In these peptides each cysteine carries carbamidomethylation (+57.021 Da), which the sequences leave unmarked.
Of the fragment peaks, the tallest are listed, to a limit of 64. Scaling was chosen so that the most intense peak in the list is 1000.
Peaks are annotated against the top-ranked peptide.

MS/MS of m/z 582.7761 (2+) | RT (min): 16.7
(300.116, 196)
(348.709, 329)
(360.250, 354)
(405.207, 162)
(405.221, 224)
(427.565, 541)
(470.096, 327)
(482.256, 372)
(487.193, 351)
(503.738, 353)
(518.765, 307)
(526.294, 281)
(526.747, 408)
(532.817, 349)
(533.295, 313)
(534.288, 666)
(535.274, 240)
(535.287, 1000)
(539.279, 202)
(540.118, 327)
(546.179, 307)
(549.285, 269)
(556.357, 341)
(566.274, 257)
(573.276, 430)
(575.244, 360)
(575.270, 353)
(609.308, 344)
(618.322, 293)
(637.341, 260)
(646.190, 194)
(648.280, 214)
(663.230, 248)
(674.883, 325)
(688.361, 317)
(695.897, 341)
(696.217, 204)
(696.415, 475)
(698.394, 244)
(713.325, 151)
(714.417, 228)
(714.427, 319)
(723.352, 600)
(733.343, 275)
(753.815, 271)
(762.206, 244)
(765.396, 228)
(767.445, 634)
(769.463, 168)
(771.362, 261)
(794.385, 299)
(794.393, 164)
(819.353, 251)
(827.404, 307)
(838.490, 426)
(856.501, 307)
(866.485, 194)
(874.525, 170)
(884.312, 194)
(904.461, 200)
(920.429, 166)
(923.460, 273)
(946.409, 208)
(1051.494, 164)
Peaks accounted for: y5 (556.357); y6 (723.352); y7 (794.393); y10 (1051.494); b3 (300.116); y7-H3PO4 (696.415); y7-H3PO4++ (348.709); y8-H3PO4 (767.445); y9-H3PO4 (838.490)
Suggested sequence: [Acetyl]-ADAAAS[Phospho]PVGKR 99%
Modifications: acetylation on the N-terminus and phosphorylation on S6 | Calculated mass: 1163.5336 Da | Share of listed intensity explained: 17% | Source protein: Lysine-specific demethylase 3B (KDM3B, Q7LBC6) | Taxon: Homo sapiens | Observed mass: 1163.538 Da

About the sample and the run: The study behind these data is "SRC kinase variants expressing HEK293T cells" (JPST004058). The material is from Homo sapiens. HEK293T cells expressing GFP-fused SRC kinase domain variants were compared with GFP-only control cells. Phosphopeptides were enriched and analysed by phosphoproteomics to study the effects of the variants. The peptides result from digestion with trypsin.